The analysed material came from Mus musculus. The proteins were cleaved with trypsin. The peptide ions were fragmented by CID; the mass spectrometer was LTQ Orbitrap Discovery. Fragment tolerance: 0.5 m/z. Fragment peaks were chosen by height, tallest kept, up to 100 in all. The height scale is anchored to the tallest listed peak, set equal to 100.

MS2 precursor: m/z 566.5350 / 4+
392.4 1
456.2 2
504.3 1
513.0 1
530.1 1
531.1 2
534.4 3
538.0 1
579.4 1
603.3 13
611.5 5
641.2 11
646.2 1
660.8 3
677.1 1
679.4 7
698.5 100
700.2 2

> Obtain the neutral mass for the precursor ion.
Mass (neutral) 2262.111 Da, computed as (m/z − 1.00728) × 4.

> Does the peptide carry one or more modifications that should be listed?
Yes - oxidation on M18.

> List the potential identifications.
GLGDIMNNKVFYQHPNLM(+15.99)R
Confidence: 0.95
Also possible: -

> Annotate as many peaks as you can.
y14³⁺ 603.3, y9²⁺ 611.5, y15³⁺ 641.2, y10²⁺ 660.8, y16³⁺ 679.4, y17³⁺ 698.5

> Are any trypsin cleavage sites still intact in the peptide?
1 found, after K9.

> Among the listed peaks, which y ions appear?
y9, y10, y14, y15, y16 and y17.